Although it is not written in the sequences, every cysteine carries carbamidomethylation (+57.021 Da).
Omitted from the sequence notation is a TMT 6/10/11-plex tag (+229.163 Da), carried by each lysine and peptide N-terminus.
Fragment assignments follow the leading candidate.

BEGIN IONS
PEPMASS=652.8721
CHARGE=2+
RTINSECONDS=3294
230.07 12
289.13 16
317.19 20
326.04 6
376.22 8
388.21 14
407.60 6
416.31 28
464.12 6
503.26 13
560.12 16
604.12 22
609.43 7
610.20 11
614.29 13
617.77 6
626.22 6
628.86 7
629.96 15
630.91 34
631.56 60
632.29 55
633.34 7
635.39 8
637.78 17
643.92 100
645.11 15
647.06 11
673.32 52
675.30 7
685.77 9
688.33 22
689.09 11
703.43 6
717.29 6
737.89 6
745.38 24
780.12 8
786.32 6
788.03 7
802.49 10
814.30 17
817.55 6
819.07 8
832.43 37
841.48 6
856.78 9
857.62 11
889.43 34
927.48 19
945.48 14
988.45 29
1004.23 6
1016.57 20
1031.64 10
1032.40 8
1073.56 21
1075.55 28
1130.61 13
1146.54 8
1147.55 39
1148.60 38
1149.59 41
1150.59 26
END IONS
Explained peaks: 673.32 [y6], 802.49 [y7 +E], 889.43 [y8 +S], 988.45 [y9 +V], 317.19 [b1 +S], 416.31 [b2 +V], 503.26 [b3 +S], 632.29 [b4 +E], 745.38 [b5 +L], 832.43 [b6 +S], 945.48 [b7 +L], 1073.56 [b8 +Q], 1130.61 [b9 +G], 614.29 [b4-H2O], 927.48 [b7-H2O], 289.13 [a1], 388.21 [a2], 643.92 [prec-H2O++], 633.34 [b4 iso1]
Putative peptide: SVSELSLQGR
Probability: 99%
Alternative assignments: -
Formula: C52[13C]4H98N15[15N]O19
Theoretical neutral mass: 1303.7299 Da
Precursor mass error: -0.2 ppm
From protein: Ras-interacting protein 1 (RASIP1, Q5U651)
Taxon: Homo sapiens
Precursor neutral mass: 1303.730 Da
Residues the ladder does not order: none

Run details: The origin of the sample is Homo sapiens. The proteins underwent trypsin digestion. These are CID spectra acquired on Orbitrap Fusion. MS2 resolution: low (0.5 m/z tolerance).